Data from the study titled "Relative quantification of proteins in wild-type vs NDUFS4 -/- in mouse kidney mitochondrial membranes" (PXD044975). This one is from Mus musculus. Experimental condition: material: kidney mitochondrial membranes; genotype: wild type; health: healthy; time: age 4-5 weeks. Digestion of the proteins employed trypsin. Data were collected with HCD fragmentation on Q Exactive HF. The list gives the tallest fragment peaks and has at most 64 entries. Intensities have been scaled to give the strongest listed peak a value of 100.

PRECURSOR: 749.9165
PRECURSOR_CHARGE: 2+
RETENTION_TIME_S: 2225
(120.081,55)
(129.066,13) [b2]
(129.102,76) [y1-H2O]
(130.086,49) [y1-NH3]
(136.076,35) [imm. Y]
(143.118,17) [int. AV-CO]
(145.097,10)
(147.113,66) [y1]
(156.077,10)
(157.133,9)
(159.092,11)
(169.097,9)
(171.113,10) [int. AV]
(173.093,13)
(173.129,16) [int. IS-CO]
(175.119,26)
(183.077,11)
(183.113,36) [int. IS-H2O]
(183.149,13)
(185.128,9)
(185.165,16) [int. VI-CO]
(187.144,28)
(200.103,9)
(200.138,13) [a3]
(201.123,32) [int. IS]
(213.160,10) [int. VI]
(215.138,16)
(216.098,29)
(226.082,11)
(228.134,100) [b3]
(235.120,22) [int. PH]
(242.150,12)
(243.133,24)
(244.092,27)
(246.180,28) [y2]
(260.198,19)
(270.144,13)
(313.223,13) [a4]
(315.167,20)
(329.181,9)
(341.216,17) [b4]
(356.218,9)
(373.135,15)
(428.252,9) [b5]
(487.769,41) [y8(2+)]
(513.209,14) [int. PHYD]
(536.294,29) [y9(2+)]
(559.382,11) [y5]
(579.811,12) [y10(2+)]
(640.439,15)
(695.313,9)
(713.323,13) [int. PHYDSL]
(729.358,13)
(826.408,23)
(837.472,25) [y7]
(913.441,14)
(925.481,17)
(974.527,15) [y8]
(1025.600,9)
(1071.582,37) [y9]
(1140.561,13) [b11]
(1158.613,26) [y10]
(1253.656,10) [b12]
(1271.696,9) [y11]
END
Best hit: GAVISPHYDSLLVK (high)
PTMs: none
Elemental formula: C69H111N17O20
Theoretical neutral mass: 1497.8191 Da
Matched intensity: 62%
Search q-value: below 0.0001
Measured neutral mass: 1497.818 Da